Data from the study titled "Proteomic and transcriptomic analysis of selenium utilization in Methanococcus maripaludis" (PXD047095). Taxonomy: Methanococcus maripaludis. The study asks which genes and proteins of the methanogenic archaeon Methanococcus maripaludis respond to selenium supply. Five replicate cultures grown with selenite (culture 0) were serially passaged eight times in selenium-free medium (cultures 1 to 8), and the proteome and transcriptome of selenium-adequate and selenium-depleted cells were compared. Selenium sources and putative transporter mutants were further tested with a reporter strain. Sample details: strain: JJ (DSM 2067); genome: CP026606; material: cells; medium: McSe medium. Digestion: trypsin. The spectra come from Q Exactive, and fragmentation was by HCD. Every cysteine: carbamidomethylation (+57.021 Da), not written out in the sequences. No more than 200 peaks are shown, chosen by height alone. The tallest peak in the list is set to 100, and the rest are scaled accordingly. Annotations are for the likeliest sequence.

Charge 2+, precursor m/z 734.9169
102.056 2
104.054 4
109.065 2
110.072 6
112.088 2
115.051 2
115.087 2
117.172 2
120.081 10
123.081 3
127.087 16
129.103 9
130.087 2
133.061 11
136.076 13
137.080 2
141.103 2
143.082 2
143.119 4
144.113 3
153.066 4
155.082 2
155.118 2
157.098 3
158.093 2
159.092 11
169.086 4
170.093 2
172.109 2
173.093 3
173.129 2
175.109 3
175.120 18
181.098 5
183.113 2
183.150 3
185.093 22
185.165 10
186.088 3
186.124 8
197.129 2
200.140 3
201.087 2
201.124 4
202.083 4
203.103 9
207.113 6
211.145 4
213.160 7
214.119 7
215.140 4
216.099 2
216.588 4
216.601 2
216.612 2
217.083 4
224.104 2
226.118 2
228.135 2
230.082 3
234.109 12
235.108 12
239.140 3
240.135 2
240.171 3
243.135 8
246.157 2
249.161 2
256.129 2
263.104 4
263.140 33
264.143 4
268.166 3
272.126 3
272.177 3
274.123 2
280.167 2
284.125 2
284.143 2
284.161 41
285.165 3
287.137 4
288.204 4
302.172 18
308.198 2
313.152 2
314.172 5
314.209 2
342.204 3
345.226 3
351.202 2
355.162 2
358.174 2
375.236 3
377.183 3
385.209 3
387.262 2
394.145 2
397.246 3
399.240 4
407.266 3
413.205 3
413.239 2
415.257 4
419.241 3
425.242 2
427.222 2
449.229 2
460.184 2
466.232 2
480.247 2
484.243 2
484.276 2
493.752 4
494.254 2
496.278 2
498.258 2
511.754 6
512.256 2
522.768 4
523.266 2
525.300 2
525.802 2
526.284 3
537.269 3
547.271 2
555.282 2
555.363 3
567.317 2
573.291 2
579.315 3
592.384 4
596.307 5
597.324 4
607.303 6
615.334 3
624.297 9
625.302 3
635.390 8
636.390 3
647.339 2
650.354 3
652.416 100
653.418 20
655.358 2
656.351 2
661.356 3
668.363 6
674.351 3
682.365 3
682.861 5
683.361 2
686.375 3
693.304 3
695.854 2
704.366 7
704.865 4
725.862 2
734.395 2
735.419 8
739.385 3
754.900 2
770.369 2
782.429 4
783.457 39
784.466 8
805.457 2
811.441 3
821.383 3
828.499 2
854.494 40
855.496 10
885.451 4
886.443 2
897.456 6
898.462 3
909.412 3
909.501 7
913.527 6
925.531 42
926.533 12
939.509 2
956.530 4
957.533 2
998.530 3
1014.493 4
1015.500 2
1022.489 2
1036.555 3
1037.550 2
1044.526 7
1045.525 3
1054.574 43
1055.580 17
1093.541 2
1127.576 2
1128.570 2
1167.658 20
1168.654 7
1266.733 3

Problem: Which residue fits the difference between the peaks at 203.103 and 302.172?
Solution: Observed difference: 99.069. Matching residue: valine (V). Residue mass: 99.068.

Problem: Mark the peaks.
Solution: 175.120 y1 | 246.157 y2 | 345.226 y3 | 555.363 y5 | 652.416 y6 | 783.457 y7 | 854.494 y8 | 925.531 y9 | 1054.574 y10 | 1167.658 y11 | 1266.733 y12 | 203.103 b2 | 302.172 b3 | 415.257 b4 | 615.334 b6 | 686.375 b7 | 158.093 y1-NH3 | 635.390 y6-NH3 | 419.241 y8-NH3 2+ | 1036.555 y10-H2O | 185.093 b2-H2O | 284.161 b3-H2O | 397.246 b4-H2O | 526.284 b5-H2O | 597.324 b6-H2O | 668.363 b7-H2O | 175.109 a2 | 387.262 a4 | 115.087 int(AA-CO) | 143.082 int(AA) | 173.093 int(EA-CO) | 173.129 int(TV-CO) | 183.113 int(TV-H2O) | 183.150 int(PL-CO) | 185.165 int(VI-CO) | 201.087 int(EA) | 201.124 int(TV) | 211.145 int(PL) | 213.160 int(VI) | 215.140 int(IE-CO) | 243.135 int(IE) | 272.126 int(EAA) | 274.123 int(AAM) | 308.198 int(PPL) | 314.172 int(IEA) | 314.209 int(TVI) | 342.204 int(VIE) | 385.209 int(IEAA) | 407.266 int(PPLV) | 413.239 int(VIEA) | 102.056 Imm-E | 104.054 Imm-M | 112.088 Imm-R-NH3 | 285.165 b3-H2O isotope | 636.390 y6-NH3 isotope | 653.418 y6 isotope | 784.466 y7 isotope | 855.496 y8 isotope | 926.533 y9 isotope | 1037.550 y10-H2O isotope | 1055.580 y10 isotope | 1168.654 y11 isotope

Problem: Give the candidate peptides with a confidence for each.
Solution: TTVIEAAMPPLVAR (confidence 0.99)

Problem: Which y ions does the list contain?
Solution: y1, y2, y3, y5, y6, y7, y8, y9, y10, y11 and y12.

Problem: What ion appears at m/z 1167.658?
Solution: m/z: 1167.658 | Ion: y11 | Description: the last 11 residues (IEAAMPPLVAR), charge 1+